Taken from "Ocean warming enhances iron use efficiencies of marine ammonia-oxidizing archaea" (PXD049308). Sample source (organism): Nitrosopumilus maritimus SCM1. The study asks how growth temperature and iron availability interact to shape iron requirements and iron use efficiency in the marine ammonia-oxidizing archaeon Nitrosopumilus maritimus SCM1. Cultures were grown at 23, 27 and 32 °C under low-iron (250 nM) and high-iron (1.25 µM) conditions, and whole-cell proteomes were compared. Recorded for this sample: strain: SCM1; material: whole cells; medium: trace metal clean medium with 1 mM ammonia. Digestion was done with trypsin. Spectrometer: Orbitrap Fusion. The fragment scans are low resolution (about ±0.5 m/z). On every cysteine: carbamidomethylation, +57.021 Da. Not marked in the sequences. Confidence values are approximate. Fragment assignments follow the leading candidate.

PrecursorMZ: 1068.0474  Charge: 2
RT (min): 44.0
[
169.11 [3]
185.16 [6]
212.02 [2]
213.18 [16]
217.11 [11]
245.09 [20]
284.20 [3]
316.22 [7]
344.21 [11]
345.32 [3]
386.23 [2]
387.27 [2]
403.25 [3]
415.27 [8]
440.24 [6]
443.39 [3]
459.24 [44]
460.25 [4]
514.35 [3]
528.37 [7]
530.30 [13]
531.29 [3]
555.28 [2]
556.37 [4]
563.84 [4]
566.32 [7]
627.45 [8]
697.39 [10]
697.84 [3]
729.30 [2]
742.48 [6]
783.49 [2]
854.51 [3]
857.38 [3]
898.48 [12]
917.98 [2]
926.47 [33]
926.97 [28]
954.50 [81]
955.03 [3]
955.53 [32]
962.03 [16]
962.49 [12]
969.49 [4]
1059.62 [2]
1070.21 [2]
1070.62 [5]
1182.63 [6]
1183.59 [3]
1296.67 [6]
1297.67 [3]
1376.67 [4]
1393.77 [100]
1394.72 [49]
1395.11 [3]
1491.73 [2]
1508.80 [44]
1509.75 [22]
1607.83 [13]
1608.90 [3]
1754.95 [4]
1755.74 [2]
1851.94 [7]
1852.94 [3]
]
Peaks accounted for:
- 403.25: y3 +VER
- 566.32: y4 +Y
- 729.30: y5 +Y
- 857.38: y6 +Q
- 954.50: y7 +P
- 1182.63: y9 +LD
- 1296.67: y10 +N
- 1393.77: y11 +P
- 697.39: y11 2+
- 1508.80: y12 +D
- 1607.83: y13 +V
- 1754.95: y14 +F
- 1851.94: y15 +P
- 926.47: y15 2+
- 962.03: y16 2+ +A
- 213.18: b2 +VL
- 284.20: b3 +A
- 528.37: b5 +PF
- 627.45: b6 +V
- 742.48: b7 +D
- 386.23: y3-NH3
- 1376.67: y11-NH3
- 1491.73: y12-NH3
- 185.16: a2
- 1183.59: y9 13C
- 1297.67: y10 13C
- 1394.72: y11 13C
- 1509.75: y12 13C
- 1608.90: y13 13C
- 1852.94: y15 13C
Best hit: VLAPFVDPNLDPQYYVER, high
PTMs: none
Monoisotopic mass: 2134.0735 Da
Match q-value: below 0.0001
Organism: Nitrosopumilus maritimus
Observed mass: 2134.080 Da